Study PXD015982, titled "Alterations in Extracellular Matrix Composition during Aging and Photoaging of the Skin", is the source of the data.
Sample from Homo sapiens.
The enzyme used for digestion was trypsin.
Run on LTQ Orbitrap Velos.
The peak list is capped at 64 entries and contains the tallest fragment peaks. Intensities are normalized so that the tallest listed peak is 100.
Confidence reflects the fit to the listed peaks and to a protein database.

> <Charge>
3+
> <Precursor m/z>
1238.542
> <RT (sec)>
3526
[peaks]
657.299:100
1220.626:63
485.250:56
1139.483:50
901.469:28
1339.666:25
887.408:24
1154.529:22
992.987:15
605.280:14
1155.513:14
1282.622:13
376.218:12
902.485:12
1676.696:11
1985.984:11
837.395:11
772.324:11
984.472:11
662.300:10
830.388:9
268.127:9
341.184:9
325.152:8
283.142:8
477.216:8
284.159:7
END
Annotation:
y_5	657.299
y_3	485.250
y_9	1139.483
b_10	887.408
b_13	1154.529
b_6	605.280
y_6	772.324
b_11	984.472
b_7	662.300
b_9	830.388
int GPP(+15.99)	268.127
int PGVS	341.184
int GPP(+15.99)G	325.152
b_3	283.142
b_5	477.216
Sequence: GPQGHQGPAGPP(+15.99)GPP(+15.99)GPP(+15.99)GPPGVSGGGYDFGYDGDFYR (prob. 0.15); else GPQGHQGPAGPP(+15.99)GPP(+15.99)GPPGPP(+15.99)GVSGGGYDFGYDGDFYR (prob. 0.15)
Measured neutral mass: 3712.604 Da